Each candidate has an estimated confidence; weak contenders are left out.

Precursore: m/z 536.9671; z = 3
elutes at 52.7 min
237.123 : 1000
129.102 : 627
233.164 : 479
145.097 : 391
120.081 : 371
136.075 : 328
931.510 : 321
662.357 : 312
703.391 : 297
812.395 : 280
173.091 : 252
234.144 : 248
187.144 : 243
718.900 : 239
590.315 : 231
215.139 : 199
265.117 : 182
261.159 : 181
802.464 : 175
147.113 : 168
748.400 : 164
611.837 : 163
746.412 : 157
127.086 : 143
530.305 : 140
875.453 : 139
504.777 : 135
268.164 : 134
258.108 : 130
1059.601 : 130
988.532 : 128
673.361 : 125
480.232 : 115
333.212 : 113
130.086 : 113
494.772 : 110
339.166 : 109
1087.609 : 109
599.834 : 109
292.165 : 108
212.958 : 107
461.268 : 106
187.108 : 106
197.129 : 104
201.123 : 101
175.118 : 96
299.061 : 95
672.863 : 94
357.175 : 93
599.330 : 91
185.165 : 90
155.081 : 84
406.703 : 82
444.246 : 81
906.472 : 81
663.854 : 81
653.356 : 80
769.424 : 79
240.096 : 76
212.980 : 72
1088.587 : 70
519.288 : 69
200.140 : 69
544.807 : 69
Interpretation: ATITYKEVLEQVSK
Confidence: 99%
Modified residues: none
Calculated mass: 1607.8770 Da
Intensity explained: 45%
Bond coverage: 13 of 13
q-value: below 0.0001
Annotation:
129.102  y(1)-H2O
130.086  y(1)-NH3
136.075  Y immonium
145.097  a(2)
147.113  y(1)
155.081  b(2)-H2O
173.091  b(2)
234.144  y(2)
268.164  b(3)-H2O
333.212  y(3)
339.166  internal-EQV-H2O
357.175  internal-EQV
444.246  y(4)-NH3
461.268  y(4)
530.305  y(9) 2+
590.315  y(5)
611.837  y(10) 2+
653.356  y(11)-H2O 2+
662.357  y(11) 2+
703.391  y(6)
718.900  y(12) 2+
769.424  y(13) 2+
802.464  y(7)
931.510  y(8)
1059.601  y(9)

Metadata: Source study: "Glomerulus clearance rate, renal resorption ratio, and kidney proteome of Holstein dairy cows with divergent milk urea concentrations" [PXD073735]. Organism of origin: Bos taurus. Sample conditions: strain: German Holstein; material: kidney cortex and medulla; medium: total mixed ration, 15% crude protein. Cleaved with trypsin. Note that the instrument was Q Exactive HF.